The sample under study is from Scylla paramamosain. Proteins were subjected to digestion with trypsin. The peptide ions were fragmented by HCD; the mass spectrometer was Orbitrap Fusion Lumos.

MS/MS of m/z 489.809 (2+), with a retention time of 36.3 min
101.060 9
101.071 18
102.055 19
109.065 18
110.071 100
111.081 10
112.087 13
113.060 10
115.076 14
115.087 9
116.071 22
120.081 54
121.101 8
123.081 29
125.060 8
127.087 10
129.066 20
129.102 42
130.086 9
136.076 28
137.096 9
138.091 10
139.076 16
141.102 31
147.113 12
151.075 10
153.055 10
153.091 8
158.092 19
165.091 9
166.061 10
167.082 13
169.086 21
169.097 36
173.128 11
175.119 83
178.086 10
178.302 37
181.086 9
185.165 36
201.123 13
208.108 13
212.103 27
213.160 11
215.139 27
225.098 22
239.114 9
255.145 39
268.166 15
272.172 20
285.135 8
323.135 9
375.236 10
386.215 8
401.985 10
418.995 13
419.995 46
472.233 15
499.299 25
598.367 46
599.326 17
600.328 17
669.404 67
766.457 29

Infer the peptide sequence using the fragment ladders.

The 2+ precursor ion, m/z 489.809, has neutral mass 977.603 Da.

Here is the y series, read from the C-terminus and starting from water plus a proton (19.018):
y1 175.119: +156.101 = R
y2 272.172: +97.053 = P
y3 386.215: +114.043 = N
y4 499.299: +113.084 = L/I
y5 598.367: +99.068 = V
y6 669.404: +71.037 = A
y7 766.457: +97.053 = P
MH+ exceeds the last y ion by 212.15, corresponding to a gap, perhaps L/I + V

The steps fix {212.15}PAVLNPR, where a mass stands for residues that they leave open. Each L may be isoleucine.

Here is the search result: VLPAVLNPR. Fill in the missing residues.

The gap of 212.15 is VL, calculated 212.152.
Its calculated mass is 977.602 Da, and the precursor gives 977.603.

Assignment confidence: 0.99
Fragment assignments: 112.087 = imm(R-NH3) | 158.092 = y1-NH3 | 175.119 = y1 | 185.165 = a2 | 213.160 = b2 | 255.145 = y2-NH3 | 268.166 = internal PAV | 272.172 = y2 | 386.215 = y3 | 499.299 = y4 | 598.367 = y5 | 669.404 = y6 | 766.457 = y7